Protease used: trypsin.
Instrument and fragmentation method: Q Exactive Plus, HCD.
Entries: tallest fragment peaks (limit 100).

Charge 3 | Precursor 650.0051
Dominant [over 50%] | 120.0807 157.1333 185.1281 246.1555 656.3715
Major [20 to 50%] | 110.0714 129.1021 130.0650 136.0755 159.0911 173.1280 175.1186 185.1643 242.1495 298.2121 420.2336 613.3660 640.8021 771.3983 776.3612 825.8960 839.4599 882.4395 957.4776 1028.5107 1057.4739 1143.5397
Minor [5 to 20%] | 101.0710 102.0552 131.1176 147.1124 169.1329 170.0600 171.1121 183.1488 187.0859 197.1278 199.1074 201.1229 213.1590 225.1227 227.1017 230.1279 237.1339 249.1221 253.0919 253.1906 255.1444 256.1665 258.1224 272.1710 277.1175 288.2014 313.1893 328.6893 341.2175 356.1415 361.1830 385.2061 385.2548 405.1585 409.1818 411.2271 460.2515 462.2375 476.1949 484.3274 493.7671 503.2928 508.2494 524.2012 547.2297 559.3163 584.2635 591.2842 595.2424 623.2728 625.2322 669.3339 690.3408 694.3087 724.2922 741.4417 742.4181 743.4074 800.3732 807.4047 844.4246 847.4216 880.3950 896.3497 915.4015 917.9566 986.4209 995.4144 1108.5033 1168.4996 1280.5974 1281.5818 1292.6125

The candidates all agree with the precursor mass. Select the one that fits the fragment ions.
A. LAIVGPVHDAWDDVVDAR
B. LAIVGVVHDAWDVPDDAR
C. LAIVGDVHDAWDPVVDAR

Answer: C
The counts of b and y ions that match are 11 for A, 9 for B and 20 for C.

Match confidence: high
Ions assigned:
y1: 175.1186
y2: 246.1555
y3: 361.1830
y4: 460.2515
y5: 559.3163
y6: 656.3715
y6^2+: 328.6893
y7: 771.3983
y8: 957.4776
y9: 1028.5107
y10: 1143.5397
y11: 1280.5974
y11^2+: 640.8021
y12^2+: 690.3408
y14^2+: 776.3612
y15^2+: 825.8960
y16^2+: 882.4395
y17^2+: 917.9566
b2: 185.1281
b3: 298.2121
a2: 157.1333
int(PV-CO): 169.1329
int(IV-CO): 185.1643
int(PV): 197.1278
int(IV): 213.1590
int(AW-CO): 230.1279
int(VH): 237.1339
int(HD): 253.0919
int(AW): 258.1224
int(AIVG): 341.2175
int(IVGD): 385.2061
int(GDVH): 409.1818
immonium H: 110.0714
immonium W: 159.0911